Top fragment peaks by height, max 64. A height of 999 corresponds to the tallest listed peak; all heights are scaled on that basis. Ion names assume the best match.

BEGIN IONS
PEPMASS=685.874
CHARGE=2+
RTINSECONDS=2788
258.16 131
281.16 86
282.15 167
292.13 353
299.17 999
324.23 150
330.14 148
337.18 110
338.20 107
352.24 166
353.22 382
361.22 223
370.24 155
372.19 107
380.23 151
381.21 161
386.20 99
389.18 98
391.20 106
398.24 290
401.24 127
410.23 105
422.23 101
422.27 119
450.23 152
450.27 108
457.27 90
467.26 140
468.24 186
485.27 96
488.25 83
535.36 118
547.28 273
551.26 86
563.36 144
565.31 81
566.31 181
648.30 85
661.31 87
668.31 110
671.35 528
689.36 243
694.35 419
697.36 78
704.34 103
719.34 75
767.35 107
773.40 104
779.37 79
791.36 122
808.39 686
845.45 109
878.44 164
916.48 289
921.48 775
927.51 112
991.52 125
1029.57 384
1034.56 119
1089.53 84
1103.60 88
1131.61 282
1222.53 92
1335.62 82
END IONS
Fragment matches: {"361.22": "y3+", "547.28": "y5+", "694.35": "y6+", "808.39": "y7+", "921.48": "y8+", "1034.56": "y9+", "1131.61": "y10+", "566.31": "y10++", "337.18": "b3+", "450.27": "b4+", "563.36": "b5+", "791.36": "y7-NH3+", "422.27": "a4+", "535.36": "a5+", "324.23": "internal-PII"}
Call: [-17.0265]-QKPIINFADSVR (0.99)
Explained intensity: 32% | Bond coverage: 7 of 11 | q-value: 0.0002 | Neutral mass: 1369.733 Da

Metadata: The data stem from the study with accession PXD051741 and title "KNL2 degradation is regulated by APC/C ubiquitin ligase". Origin (species): Arabidopsis thaliana. Conditions of this sample: extract: IgG bead affinity purification, in-gel tryptic digest. Digested with trypsin. Spectra were acquired on maXis.